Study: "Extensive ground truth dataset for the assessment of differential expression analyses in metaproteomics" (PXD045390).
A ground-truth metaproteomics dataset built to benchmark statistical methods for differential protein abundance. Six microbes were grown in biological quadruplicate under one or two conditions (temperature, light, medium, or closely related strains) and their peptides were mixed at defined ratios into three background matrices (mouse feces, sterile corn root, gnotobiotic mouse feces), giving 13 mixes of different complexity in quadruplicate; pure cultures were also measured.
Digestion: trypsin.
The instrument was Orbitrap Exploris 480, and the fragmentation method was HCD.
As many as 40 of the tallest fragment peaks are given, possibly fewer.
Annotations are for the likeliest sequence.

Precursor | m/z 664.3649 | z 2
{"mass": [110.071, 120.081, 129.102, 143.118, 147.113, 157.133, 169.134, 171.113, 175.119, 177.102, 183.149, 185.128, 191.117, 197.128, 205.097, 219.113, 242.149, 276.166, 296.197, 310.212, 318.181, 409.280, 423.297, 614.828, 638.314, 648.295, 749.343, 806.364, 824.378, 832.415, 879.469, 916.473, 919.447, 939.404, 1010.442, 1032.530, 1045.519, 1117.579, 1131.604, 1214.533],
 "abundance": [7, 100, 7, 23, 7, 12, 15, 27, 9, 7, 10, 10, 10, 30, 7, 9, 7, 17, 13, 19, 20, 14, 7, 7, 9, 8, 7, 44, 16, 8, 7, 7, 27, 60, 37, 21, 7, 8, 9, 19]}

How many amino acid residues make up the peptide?
Peptide length = 13 residues.

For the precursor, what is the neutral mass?
1326.715 Da, obtained as 2 × (m/z − 1.00728).

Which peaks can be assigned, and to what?
175.119: y1+
276.166: y2+
648.295: y6+
749.343: y7+
806.364: y8+
919.447: y9+
1032.530: y10+
1131.604: y11+
614.828: y12++
197.128: b2+
296.197: b3+
409.280: b4+
169.134: a2+
310.212: internal PVL
423.297: internal PVLI

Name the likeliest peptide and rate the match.
VPVLIGTGAEDTR
Probability correct: 99%

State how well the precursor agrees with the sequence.
Error +0.7 ppm vs. calculated m/z 664.3644.

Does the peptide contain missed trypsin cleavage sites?
Count: 0.

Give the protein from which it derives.
4-hydroxy-tetrahydrodipicolinate synthase (dapA2, Q1MAR8, Rhizobium johnstonii), residues 74 to 86; the same sequence is also encoded elsewhere (other genes: 1).